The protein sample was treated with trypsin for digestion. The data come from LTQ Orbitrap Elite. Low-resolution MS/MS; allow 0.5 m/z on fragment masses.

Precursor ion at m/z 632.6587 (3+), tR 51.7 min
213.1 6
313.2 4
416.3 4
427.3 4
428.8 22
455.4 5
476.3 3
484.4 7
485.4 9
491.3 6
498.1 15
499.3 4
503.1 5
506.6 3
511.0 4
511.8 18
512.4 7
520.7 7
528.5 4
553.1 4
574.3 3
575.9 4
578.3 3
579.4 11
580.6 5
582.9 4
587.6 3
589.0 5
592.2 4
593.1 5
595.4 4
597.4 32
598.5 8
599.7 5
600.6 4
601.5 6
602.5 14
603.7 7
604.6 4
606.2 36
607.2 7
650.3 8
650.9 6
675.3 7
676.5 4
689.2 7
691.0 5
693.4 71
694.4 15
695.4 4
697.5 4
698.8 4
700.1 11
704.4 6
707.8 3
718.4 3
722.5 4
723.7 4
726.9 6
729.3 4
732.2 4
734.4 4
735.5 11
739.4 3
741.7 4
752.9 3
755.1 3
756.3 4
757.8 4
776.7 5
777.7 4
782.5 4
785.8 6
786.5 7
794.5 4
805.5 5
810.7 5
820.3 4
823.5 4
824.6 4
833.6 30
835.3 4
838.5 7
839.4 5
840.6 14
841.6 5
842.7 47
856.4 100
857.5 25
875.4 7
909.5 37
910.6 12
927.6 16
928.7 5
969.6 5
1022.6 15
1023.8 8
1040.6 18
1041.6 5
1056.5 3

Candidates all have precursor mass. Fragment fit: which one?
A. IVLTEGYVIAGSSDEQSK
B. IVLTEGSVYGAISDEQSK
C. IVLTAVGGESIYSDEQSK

C = IVLTAVGGESIYSDEQSK. Matched b and y ions by option: 11 for A, 10 for B and 22 for C.

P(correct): 99%
Identified fragments: y4 (491.3), y5 (606.2), y6 (693.4), y7 (856.4), y7++ (428.8), y8 (969.6), y8++ (485.4), y9 (1056.5), y12++ (650.3), y13++ (700.1), y14++ (735.5), y16++ (842.7), b4 (427.3), b6 (597.4), b9 (840.6), b10 (927.6), b11 (1040.6), b12++ (602.5), y6-H2O (675.3), y16-H2O++ (833.6), b6-H2O (579.4), b10-H2O (909.5), b11-H2O (1022.6), b11-H2O++ (511.8), b6-H2O isotope (580.6), b6 isotope (598.5), y5 isotope (607.2), y6-H2O isotope (676.5), y6 isotope (694.4), b9 isotope (841.6), y7 isotope (857.5), b10-H2O isotope (910.6), b10 isotope (928.7), b11-H2O isotope (1023.8), b11 isotope (1041.6)